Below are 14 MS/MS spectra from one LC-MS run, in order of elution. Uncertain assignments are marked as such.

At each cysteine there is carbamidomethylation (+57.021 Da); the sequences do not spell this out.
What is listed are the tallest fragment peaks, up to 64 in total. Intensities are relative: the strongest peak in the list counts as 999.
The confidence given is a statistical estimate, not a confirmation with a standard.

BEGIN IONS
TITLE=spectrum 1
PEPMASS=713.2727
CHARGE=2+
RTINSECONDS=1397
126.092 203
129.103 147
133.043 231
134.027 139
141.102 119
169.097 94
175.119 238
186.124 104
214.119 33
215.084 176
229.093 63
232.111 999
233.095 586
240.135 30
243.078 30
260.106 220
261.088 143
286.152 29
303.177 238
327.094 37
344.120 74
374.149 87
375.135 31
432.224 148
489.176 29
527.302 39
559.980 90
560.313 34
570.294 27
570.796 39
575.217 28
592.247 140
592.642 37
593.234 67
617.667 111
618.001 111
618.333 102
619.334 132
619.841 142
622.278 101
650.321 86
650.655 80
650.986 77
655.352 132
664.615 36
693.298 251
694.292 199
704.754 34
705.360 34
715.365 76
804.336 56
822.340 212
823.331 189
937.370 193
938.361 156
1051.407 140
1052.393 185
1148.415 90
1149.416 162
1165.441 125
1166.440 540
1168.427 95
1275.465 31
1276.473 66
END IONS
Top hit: CVNN[+0.9840]DETCEQR (80%) / CVN[+0.9840]NDETCEQR (20%)
Source protein: Complement C5 (C5, P01031)
Residues: 704-714
Precursor neutral mass: 1424.531 Da
Identified fragments for the leading candidate: 175.119: y1; 303.177: y2; 432.224: y3; 592.247: y4; 693.298: y5; 822.340: y6; 937.370: y7; 1052.393: y8; 1166.440: y9; 260.106: b2; 374.149: b3; 489.176: b4; 286.152: y2-NH3; 804.336: y6-H2O; 1148.415: y9-H2O; 1149.416: y9-NH3; 133.043: a1; 232.111: a2; 704.754: precursor-NH3²⁺; 186.124: internal-VN-CO; 214.119: internal-VN

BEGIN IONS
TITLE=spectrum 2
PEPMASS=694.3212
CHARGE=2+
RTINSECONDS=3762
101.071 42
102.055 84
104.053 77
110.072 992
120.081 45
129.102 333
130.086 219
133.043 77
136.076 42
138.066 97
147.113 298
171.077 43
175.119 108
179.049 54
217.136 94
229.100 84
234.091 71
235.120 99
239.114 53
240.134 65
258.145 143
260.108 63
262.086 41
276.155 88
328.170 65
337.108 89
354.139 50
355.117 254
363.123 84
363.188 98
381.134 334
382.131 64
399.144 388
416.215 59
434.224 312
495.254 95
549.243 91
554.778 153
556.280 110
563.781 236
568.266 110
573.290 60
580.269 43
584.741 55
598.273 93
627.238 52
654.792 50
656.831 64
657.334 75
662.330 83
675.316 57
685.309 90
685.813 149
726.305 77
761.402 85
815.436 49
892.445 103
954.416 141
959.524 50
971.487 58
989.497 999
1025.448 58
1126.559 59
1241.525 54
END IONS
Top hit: CTHPMVLDASEK (99%)
Source protein: Latent-transforming growth factor beta-binding protein 1 (LTBP1, Q14766)
Residues: 1493-1504
Precursor neutral mass: 1386.628 Da
Identified fragments: 147.113: y1; 276.155: y2; 363.188: y3; 434.224: y4; 662.330: y6; 761.402: y7; 892.445: y8; 989.497: y9; 495.254: y9²⁺; 1126.559: y10; 563.781: y10²⁺; 262.086: b2; 399.144: b3; 627.238: b5; 726.305: b6; 954.416: b8; 1025.448: b9; 1241.525: b11; 129.102: y1-H2O; 130.086: y1-NH3; 258.145: y2-H2O; 416.215: y4-H2O; 971.487: y9-H2O; 554.778: y10-H2O²⁺; 381.134: b3-H2O; 133.043: a1; 234.091: a2; 685.309: precursor-H2O²⁺; 685.813: precursor-NH3²⁺; 229.100: internal-PM; 235.120: internal-HP; 239.114: internal-TH; 328.170: internal-PMV; 556.280: internal-PMVLD; 102.055: E immonium; 104.053: M immonium; 110.072: H immonium

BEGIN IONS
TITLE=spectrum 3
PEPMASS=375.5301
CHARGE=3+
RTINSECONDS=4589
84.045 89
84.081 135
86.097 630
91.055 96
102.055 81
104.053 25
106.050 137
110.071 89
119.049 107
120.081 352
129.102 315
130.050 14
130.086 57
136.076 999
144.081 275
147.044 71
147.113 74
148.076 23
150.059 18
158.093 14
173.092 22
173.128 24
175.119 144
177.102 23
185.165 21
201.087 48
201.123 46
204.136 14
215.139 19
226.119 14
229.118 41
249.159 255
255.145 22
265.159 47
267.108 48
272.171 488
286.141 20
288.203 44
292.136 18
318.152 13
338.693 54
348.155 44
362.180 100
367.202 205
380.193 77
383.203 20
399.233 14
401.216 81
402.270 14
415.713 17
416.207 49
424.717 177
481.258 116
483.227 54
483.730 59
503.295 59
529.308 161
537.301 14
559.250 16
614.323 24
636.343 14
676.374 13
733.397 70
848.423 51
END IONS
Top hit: YIDGFKEPR (99%)
Source protein: Receptor-type tyrosine-protein phosphatase C (PTPRC, P08575)
Residues: 712-720
Precursor neutral mass: 1123.568 Da
Identified fragments: 175.119: y1; 272.171: y2; 401.216: y3; 529.308: y4; 265.159: y4²⁺; 676.374: y5; 338.693: y5²⁺; 733.397: y6; 367.202: y6²⁺; 848.423: y7; 424.717: y7²⁺; 481.258: y8²⁺; 158.093: y1-NH3; 255.145: y2-NH3; 383.203: y3-H2O; 415.713: y7-H2O²⁺; 416.207: y7-NH3²⁺; 249.159: a2; 201.123: internal-ID-CO; 229.118: internal-ID; 286.141: internal-IDG; 84.045: E-H2O immonium; 84.081: K-NH3 immonium; 86.097: L/I immonium; 102.055: E immonium; 120.081: F immonium; 136.076: Y immonium

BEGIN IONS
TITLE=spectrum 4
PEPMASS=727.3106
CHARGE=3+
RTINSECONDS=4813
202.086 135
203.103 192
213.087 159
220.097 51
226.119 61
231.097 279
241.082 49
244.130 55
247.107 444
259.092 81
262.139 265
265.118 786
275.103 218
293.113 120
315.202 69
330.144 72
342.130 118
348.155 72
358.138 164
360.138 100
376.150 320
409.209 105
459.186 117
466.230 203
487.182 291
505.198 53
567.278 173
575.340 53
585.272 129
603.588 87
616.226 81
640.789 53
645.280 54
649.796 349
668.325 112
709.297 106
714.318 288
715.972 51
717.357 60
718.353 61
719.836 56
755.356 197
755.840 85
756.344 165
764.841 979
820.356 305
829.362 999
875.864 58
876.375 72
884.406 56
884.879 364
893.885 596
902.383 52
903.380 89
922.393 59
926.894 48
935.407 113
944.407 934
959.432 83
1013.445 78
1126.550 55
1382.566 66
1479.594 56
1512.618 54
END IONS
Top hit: EYTEETEEREESTTGFDK (99%)
Source protein: Thyroid hormone receptor-associated protein 3 (THRAP3, Q9Y2W1)
Residues: 794-811
Precursor neutral mass: 2178.910 Da
Identified fragments: 262.139: y2; 409.209: y3; 466.230: y4; 567.278: y5; 668.325: y6; 755.356: y7; 884.406: y8; 1013.445: y9; 585.272: y10²⁺; 649.796: y11²⁺; 714.318: y12²⁺; 764.841: y13²⁺; 829.362: y14²⁺; 893.885: y15²⁺; 944.407: y16²⁺; 293.113: b2; 244.130: y2-H2O; 640.789: y11-H2O²⁺; 755.840: y13-H2O²⁺; 820.356: y14-H2O²⁺; 884.879: y15-H2O²⁺; 935.407: y16-H2O²⁺; 275.103: b2-H2O; 376.150: b3-H2O; 505.198: b4-H2O; 265.118: a2; 203.103: internal-TT; 213.087: internal-TE-H2O; 231.097: internal-TE; 241.082: internal-EE-H2O; 259.092: internal-EE; 342.130: internal-TEE-H2O; 360.138: internal-TEE

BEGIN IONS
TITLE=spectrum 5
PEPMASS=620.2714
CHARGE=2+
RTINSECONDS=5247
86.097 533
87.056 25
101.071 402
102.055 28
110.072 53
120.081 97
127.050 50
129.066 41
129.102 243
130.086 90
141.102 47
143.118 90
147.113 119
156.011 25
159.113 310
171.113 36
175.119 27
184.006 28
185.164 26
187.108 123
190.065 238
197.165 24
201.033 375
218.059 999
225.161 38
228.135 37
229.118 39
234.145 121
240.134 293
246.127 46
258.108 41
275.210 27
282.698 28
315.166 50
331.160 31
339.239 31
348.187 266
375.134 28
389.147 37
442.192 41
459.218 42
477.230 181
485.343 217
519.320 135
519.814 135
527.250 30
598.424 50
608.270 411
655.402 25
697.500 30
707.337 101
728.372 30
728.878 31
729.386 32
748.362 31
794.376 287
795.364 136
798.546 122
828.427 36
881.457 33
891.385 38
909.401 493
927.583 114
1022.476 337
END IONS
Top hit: GCLDSVMENSK (99%)
Source protein: Talin-1 (TLN1, Q9Y490)
Residues: 1391-1401
Precursor neutral mass: 1238.528 Da
Identified fragments: 147.113: y1; 234.145: y2; 348.187: y3; 477.230: y4; 608.270: y5; 707.337: y6; 794.376: y7; 909.401: y8; 1022.476: y9; 218.059: b2; 129.102: y1-H2O; 130.086: y1-NH3; 331.160: y3-NH3; 459.218: y4-H2O; 891.385: y8-H2O; 190.065: a2; 159.113: internal-SV-CO; 187.108: internal-SV; 229.118: internal-LD; 375.134: internal-MEN; 389.147: internal-CLD; 86.097: L/I immonium; 87.056: N immonium; 102.055: E immonium

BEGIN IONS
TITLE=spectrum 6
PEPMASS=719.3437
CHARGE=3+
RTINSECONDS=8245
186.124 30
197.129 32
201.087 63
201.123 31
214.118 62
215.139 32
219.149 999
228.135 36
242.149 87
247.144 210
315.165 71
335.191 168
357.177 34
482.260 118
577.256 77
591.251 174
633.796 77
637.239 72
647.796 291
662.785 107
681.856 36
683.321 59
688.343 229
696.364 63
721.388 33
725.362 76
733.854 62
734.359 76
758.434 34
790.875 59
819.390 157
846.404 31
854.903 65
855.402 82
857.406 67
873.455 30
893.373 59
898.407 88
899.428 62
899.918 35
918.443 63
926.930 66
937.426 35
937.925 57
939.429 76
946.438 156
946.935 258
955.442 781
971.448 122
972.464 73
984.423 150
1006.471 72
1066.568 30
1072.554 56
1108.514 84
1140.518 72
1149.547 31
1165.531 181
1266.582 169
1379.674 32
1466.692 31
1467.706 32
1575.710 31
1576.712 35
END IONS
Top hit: FVGGSAGNSLTGHNNNFFSTK (99%)
Source protein: Ficolin-1 (FCN1, O00602)
Residues: 239-259
Precursor neutral mass: 2155.009 Da
Identified fragments: 335.191: y3; 482.260: y4; 315.165: y5²⁺; 857.406: y7; 971.448: y8; 1108.514: y9; 1165.531: y10; 1266.582: y11; 633.796: y11²⁺; 1379.674: y12; 1466.692: y13; 733.854: y13²⁺; 790.875: y14²⁺; 819.390: y15²⁺; 854.903: y16²⁺; 898.407: y17²⁺; 926.930: y18²⁺; 955.442: y19²⁺; 247.144: b2; 725.362: y6-H2O; 946.935: y19-NH3²⁺; 219.149: a2; 197.129: internal-LT-H2O; 201.123: internal-SL; 214.118: internal-VGG; 215.139: internal-LT; 734.359: y13²⁺ M+1; 855.402: y16²⁺ M+1; 1467.706: y13 M+1

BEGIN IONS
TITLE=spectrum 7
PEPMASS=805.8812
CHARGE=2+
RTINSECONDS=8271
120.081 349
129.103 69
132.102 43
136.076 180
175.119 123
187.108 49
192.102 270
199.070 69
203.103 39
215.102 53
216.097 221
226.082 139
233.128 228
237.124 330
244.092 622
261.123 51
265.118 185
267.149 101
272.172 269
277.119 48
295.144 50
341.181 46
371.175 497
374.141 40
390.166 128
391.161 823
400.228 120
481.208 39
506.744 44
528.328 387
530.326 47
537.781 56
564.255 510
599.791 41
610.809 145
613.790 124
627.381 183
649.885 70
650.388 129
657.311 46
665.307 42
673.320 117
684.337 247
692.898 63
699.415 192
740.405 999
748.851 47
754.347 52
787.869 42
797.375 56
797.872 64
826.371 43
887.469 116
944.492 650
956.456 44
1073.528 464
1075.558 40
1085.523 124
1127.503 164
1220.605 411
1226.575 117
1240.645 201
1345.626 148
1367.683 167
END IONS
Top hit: NEFFEGFPDKQPR (99%)
Source protein: Protein S100-A4 (S100A4, P26447)
Residues: 87-99
Precursor neutral mass: 1609.748 Da
Identified fragments: 175.119: y1; 272.172: y2; 400.228: y3; 528.328: y4; 740.405: y6; 887.469: y7; 944.492: y8; 1073.528: y9; 1220.605: y10; 610.809: y10²⁺; 1367.683: y11; 684.337: y11²⁺; 748.851: y12²⁺; 244.092: b2; 391.161: b3; 226.082: b2-H2O; 374.141: b3-NH3; 216.097: a2; 797.375: precursor-NH3²⁺; 267.149: internal-FF-CO; 277.119: internal-EF; 295.144: internal-FF; 341.181: internal-PDK; 481.208: internal-FFEG; 120.081: F immonium; 797.872: precursor-NH3²⁺ M+1

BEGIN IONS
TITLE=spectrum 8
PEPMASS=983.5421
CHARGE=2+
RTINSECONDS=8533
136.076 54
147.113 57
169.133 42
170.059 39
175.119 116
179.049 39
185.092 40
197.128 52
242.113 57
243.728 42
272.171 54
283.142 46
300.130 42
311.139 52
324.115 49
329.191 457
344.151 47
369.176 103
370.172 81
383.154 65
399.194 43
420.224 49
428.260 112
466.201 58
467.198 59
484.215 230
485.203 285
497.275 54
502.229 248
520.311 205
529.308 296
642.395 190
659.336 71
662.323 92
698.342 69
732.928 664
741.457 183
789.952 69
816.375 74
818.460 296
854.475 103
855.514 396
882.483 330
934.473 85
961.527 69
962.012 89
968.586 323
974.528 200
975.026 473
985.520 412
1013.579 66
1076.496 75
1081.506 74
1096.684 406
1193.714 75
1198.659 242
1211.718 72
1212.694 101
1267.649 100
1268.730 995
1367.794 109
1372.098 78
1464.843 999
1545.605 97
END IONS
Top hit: TTGAGNPVGDKLNVITVGPR (99%)
Source protein: Catalase (CAT, P04040)
Residues: 28-47
Precursor neutral mass: 1965.070 Da
Identified fragments: 175.119: y1; 272.171: y2; 329.191: y3; 428.260: y4; 529.308: y5; 642.395: y6; 741.457: y7; 855.514: y8; 968.586: y9; 1096.684: y10; 1211.718: y11; 1268.730: y12; 1367.794: y13; 1464.843: y14; 732.928: y14²⁺; 789.952: y15²⁺; 818.460: y16²⁺; 882.483: y18²⁺; 502.229: b6; 698.342: b8; 1193.714: y11-H2O; 185.092: b2-H2O; 242.113: b3-H2O; 370.172: b5-H2O; 484.215: b6-H2O; 485.203: b6-NH3; 974.528: precursor-H2O²⁺; 975.026: precursor-NH3²⁺; 169.133: internal-PV-CO; 197.128: internal-PV; 300.130: internal-GAGN; 369.176: internal-PVGD

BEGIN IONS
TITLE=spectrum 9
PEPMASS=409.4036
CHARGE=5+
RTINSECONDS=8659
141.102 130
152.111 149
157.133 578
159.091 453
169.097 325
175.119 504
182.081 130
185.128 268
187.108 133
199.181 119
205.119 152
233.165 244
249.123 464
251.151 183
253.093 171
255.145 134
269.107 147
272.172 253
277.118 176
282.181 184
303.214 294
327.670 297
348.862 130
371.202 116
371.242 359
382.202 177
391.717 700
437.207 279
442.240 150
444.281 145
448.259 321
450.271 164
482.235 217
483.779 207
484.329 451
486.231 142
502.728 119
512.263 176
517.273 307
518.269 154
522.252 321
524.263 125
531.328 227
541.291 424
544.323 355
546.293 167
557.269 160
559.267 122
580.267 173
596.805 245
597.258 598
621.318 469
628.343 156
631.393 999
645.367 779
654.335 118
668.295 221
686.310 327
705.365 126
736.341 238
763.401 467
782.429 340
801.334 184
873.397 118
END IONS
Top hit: FEDVRDAEDALHNLDRK (99%)
Source protein: Serine/arginine-rich splicing factor 10 (SRSF10, O75494)
Residues: 58-74
Precursor neutral mass: 2041.982 Da
Identified fragments: 303.214: y2; 152.111: y2²⁺; 531.328: y4; 645.367: y5; 782.429: y6; 391.717: y6²⁺; 448.259: y7²⁺; 483.779: y8²⁺; 541.291: y9²⁺; 518.269: y13³⁺; 277.118: b2; 628.343: y5-NH3; 596.805: y10-H2O²⁺; 249.123: a2; 371.202: internal-DVR; 442.240: internal-VRDA; 486.231: internal-DVRD

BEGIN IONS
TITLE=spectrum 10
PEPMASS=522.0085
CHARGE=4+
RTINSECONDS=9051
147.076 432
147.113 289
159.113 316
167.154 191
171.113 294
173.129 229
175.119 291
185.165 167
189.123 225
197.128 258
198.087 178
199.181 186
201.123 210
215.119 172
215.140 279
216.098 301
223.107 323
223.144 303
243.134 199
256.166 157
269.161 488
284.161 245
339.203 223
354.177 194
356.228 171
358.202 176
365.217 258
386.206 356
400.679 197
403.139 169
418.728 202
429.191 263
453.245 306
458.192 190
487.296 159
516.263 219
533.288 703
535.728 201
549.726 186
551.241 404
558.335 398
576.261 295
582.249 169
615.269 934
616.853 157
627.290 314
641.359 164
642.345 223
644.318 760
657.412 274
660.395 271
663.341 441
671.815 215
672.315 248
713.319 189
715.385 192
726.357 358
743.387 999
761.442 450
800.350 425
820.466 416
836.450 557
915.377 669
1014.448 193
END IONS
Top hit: KLNCQVIGASVDSHFCHL (99%)
Source protein: Peroxiredoxin-1 (PRDX1, Q06830)
Residues: 68-85
Precursor neutral mass: 2084.005 Da
Identified fragments: 269.161: y2; 429.191: y3; 576.261: y4; 713.319: y5; 800.350: y6; 400.679: y6²⁺; 915.377: y7; 458.192: y7²⁺; 1014.448: y8; 551.241: y9²⁺; 615.269: y11²⁺; 671.815: y12²⁺; 356.228: b3; 516.263: b4; 644.318: b5; 743.387: b6; 339.203: b3-NH3; 627.290: b5-NH3; 726.357: b6-NH3; 198.087: internal-GAS-H2O; 216.098: internal-GAS; 403.139: internal-NCQ; 672.315: y12²⁺ M+1

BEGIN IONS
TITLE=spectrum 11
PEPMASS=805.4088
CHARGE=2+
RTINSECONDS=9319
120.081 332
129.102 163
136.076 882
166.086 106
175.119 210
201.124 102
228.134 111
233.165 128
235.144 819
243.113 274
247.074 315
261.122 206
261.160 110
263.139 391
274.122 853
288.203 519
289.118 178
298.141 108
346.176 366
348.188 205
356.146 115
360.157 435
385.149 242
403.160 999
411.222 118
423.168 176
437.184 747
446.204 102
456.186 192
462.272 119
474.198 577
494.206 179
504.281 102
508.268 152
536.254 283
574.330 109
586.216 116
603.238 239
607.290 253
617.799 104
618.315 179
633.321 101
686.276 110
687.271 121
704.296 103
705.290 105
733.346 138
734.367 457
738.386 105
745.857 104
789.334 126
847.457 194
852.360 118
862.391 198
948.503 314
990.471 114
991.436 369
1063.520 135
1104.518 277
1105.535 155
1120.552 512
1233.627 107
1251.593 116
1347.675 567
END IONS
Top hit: YVGGLGDTITETDLR (99%)
Source protein: Pre-mRNA-splicing factor RBM22 (RBM22, Q9NW64)
Residues: 235-249
Precursor neutral mass: 1608.803 Da
Identified fragments: 175.119: y1; 288.203: y2; 504.281: y4; 633.321: y5; 734.367: y6; 847.457: y7; 948.503: y8; 1063.520: y9; 1120.552: y10; 1233.627: y11; 1347.675: y13; 263.139: b2; 235.144: a2; 228.134: internal-GGL; 136.076: Y immonium
Looks chimeric with: MDIFLEEDGNVNSK [z=2] - 247.074: b2; 348.188: y3; 360.157: b3; 733.346: y7; 862.391: y8; 991.436: y9; 1104.518: y10; 1251.593: y11

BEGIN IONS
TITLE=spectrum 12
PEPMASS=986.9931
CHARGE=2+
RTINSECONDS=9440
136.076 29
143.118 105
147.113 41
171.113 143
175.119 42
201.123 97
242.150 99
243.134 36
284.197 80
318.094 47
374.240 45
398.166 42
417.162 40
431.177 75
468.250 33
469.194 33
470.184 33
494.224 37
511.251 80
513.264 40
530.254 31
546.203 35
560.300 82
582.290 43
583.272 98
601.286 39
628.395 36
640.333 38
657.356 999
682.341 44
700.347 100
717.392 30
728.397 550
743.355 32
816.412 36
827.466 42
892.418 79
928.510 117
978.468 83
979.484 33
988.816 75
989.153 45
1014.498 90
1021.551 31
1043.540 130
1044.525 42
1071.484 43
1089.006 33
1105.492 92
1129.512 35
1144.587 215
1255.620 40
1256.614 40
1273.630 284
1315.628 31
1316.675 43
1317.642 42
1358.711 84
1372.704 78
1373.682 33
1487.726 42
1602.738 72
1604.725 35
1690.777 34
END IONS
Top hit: GILSDDVETDTVAPGENLK (99%)
Source protein: Eukaryotic peptide chain release factor GTP-binding subunit ERF3A (GSPT1, P15170)
Residues: 345-363
Precursor neutral mass: 1971.972 Da
Identified fragments: 147.113: y1; 374.240: y3; 560.300: y5; 657.356: y6; 728.397: y7; 827.466: y8; 928.510: y9; 1043.540: y10; 1144.587: y11; 1273.630: y12; 1372.704: y13; 1487.726: y14; 1602.738: y15; 171.113: b2; 284.197: b3; 601.286: b6; 700.347: b7; 640.333: y6-NH3; 513.264: y10-H2O²⁺; 1255.620: y12-H2O; 1256.614: y12-NH3; 468.250: b5-H2O; 583.272: b6-H2O; 682.341: b7-H2O; 143.118: a2; 978.468: precursor-NH3²⁺; 201.123: internal-LS; 318.094: internal-SDD; 398.166: internal-PGEN; 417.162: internal-SDDV; 431.177: internal-LSDD; 511.251: internal-PGENL

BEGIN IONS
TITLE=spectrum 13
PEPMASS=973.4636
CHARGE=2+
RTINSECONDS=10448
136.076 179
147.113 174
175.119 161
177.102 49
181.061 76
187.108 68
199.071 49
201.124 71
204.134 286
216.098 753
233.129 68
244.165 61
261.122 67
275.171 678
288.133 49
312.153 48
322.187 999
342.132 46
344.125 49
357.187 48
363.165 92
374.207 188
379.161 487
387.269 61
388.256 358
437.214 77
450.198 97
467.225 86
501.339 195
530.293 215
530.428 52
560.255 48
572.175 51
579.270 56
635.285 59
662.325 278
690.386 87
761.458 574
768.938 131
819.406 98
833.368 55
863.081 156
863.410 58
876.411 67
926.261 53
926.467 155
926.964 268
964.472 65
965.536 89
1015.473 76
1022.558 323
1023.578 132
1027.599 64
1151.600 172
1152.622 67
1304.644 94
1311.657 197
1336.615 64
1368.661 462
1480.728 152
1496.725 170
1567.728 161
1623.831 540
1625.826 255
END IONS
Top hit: SQYAQGCEGGFPYLIAGK (99%)
Source protein: Dipeptidyl peptidase 1 (CTSC, P53634)
Residues: 292-309
Precursor neutral mass: 1944.913 Da
Identified fragments: 147.113: y1; 204.134: y2; 275.171: y3; 388.256: y4; 501.339: y5; 761.458: y7; 965.536: y9; 1022.558: y10; 1151.600: y11; 1311.657: y12; 1368.661: y13; 1496.725: y14; 216.098: b2; 379.161: b3; 450.198: b4; 635.285: b6; 187.108: y2-NH3; 199.071: b2-NH3; 233.129: internal-PY-CO; 261.122: internal-PY; 363.165: internal-QYA; 374.207: internal-PYL; 136.076: Y immonium

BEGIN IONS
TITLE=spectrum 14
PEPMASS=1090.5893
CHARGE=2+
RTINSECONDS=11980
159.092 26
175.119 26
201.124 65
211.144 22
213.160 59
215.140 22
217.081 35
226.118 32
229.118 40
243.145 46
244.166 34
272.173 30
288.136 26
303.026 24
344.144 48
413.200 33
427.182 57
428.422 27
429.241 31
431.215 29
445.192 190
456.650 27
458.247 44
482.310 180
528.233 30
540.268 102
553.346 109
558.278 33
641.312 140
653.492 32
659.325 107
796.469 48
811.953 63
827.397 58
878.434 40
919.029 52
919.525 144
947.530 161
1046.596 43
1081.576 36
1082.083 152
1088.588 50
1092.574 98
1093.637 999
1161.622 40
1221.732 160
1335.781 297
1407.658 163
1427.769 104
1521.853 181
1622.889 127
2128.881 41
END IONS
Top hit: DIDTLTWNKPSLSGVAPLPR (99%)
Source protein: Host cell factor 1 (HCFC1, P51610)
Residues: 236-255
Precursor neutral mass: 2179.164 Da
Identified fragments: 175.119: y1; 272.173: y2; 482.310: y4; 553.346: y5; 796.469: y8; 1093.637: y11; 1221.732: y12; 1335.781: y13; 1521.853: y14; 1622.889: y15; 811.953: y15²⁺; 919.029: y17²⁺; 229.118: b2; 344.144: b3; 445.192: b4; 558.278: b5; 659.325: b6; 427.182: b4-H2O; 540.268: b5-H2O; 641.312: b6-H2O; 827.397: b7-H2O; 201.124: a2; 1081.576: precursor-H2O²⁺; 1082.083: precursor-NH3²⁺; 211.144: internal-PL; 215.140: internal-TL; 217.081: internal-DT; 243.145: internal-NK; 288.136: internal-TW; 431.215: internal-DTLT; 159.092: W immonium

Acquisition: Sample: Homo sapiens. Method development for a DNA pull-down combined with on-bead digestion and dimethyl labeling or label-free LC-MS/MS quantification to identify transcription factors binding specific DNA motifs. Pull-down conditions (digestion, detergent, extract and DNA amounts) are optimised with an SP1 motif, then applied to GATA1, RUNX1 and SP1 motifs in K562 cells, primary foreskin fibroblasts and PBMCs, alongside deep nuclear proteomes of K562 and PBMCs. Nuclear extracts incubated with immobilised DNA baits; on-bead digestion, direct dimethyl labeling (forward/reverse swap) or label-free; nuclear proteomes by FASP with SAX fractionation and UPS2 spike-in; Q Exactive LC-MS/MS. The sample: material: peripheral blood mononuclear cell nuclear extract; treatment: none (nuclear proteome); extract: nuclear extract, FASP digest; method: label-free, UPS2 spike-in. Spectra were acquired by HCD fragmentation.